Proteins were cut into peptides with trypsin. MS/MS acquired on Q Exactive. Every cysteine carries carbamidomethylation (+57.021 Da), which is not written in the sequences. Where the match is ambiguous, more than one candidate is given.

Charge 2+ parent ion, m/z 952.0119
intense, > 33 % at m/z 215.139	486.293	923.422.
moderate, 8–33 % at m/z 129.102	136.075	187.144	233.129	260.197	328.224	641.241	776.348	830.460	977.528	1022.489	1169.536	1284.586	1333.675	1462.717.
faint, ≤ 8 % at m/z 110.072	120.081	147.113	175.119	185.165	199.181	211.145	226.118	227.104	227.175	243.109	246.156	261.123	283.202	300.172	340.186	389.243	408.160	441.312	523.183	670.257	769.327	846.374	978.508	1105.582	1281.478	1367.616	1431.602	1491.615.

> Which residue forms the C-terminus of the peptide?
K = lysine.

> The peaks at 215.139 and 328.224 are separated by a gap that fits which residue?
The step is 113.085; leucine or isoleucine (L/I) has residue mass 113.084 and matches it.

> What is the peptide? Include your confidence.
  TLLLENNQFSGSIPELK - 99%

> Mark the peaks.
y1 = 147.113; y2 = 260.197; y3 = 389.243; y4 = 486.293; y8 = 830.460; y9 = 977.528; y10 = 1105.582; y12 = 1333.675; y13 = 1462.717; b2 = 215.139; b3 = 328.224; b4 = 441.312; y1-H2O = 129.102; a2 = 187.144; internal LL-CO = 199.181; internal IP = 211.145; internal PE = 227.104; internal LL = 227.175; internal NQ = 243.109; internal IPE = 340.186; F immonium = 120.081
Probable second peptide in the scan: VLPYM[Oxidation]DFVFGNETEAR [z=2] - y1 = 175.119; y2 = 246.156; y7 = 776.348; y8 = 923.422; y9 = 1022.489; y11 = 1284.586